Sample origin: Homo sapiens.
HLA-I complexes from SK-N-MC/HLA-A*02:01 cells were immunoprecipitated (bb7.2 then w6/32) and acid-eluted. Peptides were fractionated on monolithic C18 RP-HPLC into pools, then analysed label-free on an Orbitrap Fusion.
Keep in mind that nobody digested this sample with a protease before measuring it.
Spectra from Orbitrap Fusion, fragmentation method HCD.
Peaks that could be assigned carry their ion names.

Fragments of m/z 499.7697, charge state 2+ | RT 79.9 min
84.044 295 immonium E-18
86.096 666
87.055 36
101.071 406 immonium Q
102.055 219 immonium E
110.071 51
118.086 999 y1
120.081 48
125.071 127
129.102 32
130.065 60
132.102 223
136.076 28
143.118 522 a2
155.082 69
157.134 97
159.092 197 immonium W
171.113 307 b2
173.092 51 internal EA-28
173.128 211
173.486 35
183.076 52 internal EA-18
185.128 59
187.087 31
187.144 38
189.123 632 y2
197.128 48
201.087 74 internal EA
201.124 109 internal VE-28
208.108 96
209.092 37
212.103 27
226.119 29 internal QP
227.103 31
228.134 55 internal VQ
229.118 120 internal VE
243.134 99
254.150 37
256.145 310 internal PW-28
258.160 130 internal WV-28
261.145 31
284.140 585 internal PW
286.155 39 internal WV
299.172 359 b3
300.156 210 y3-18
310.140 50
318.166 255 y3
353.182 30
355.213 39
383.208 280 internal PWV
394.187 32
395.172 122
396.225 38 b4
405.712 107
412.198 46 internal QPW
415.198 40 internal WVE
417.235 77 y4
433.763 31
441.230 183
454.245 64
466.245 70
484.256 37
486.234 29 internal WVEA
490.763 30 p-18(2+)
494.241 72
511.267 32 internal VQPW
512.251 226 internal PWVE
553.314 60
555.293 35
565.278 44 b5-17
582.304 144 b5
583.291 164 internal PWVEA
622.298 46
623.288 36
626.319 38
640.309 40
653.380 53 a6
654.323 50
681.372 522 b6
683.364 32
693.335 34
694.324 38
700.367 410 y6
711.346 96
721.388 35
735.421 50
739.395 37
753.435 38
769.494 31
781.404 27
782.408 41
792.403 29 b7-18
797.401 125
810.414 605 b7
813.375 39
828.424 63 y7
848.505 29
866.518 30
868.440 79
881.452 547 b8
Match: AVQPWVEAV, probability 99%
Theoretical neutral mass: 997.5233 Da
Mass error: +1.6 ppm
Source protein: Paraneoplastic antigen-like protein 6A (PNMA6A, P0CW24)
Protein positions: 142-150
Protein's organism: Homo sapiens
Order not fixed by the main ion series: A1-V2